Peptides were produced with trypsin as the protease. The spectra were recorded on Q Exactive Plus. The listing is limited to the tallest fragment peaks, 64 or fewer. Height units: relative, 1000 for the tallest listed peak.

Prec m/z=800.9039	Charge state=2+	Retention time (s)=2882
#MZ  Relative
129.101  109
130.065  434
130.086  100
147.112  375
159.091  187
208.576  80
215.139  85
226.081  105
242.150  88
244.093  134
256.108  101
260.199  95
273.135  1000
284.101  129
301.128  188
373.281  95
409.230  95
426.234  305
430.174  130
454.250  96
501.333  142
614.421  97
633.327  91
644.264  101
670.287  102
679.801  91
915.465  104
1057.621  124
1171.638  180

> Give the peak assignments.
y1-H2O 129.101
y1-NH3 130.086
y1 147.112
imm. W 159.091
EN-H2O internal 226.081
QI internal 242.150
EN internal 244.093
y2 260.199
a2 273.135
b2-NH3 284.101
b2 301.128
y3 373.281
b3 430.174
y4 501.333
y5 614.421
y10 1171.638

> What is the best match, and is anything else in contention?
NWENNSNQIQLIK (firm, 99%)

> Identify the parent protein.
glutamine--fructose-6-phosphate transaminase (isomerizing) (XELAEV_18020350mg, A0A974D6V1), residues 49 to 61 (not unique: other genes encoding it, 1).

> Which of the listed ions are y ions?
y1, y2, y3, y4, y5 and y10.

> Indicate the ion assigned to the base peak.
The peak at m/z 273.135 is the ion a2, which here means the first 2 residues (NW), charge 1+, minus CO.

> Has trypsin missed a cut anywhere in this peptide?
No, none.